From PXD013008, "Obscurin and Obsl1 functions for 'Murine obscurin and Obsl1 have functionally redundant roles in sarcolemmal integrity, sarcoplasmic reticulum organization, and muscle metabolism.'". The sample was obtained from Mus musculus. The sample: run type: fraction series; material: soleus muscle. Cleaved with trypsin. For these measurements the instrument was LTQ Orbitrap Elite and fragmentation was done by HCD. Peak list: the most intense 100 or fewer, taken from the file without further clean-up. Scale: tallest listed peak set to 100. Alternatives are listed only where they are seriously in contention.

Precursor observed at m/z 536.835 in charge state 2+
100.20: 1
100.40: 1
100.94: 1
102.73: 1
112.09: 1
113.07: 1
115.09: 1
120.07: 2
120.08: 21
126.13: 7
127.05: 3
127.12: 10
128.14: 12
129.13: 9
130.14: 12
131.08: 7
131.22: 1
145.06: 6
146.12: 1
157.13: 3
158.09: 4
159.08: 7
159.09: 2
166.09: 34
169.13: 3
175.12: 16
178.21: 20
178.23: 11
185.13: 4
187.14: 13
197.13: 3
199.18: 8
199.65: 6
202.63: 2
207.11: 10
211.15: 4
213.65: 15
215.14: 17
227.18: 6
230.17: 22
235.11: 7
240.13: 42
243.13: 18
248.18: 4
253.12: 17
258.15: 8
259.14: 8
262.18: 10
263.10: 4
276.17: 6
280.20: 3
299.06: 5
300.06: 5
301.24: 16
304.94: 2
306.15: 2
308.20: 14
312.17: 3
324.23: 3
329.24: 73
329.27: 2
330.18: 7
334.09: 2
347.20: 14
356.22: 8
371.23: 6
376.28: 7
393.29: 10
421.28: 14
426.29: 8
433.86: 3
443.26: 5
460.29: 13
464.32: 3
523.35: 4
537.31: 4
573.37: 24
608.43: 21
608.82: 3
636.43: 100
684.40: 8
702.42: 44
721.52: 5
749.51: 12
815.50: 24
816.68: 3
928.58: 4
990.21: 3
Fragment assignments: 166.09: y1 +F, 253.12: y2 +S, 329.24: b1 +[+229.1629]-V, 426.29: b2 +P, 523.35: b3 +P, 636.43: b4 +L, 749.51: b5 +I, 235.11: y2-H2O, 306.15: y3-H2O, 301.24: a1, 608.43: a4, 721.52: a5, 308.20: internal-PPL, 324.23: internal-PLI, 421.28: internal-PPLI, 120.08: imm F, 230.17: intact tag, 126.13: reporter ion, 127.12: reporter ion, 128.14: reporter ion, 129.13: reporter ion, 130.14: reporter ion
Sequences that fit: {"[+229.1629]-VPPLIASF": "99%"}
Chemical formula: C50[13C]4H86N9[15N]O12
Monoisotopic mass: 1071.6531 Da
Share of listed intensity explained: 46%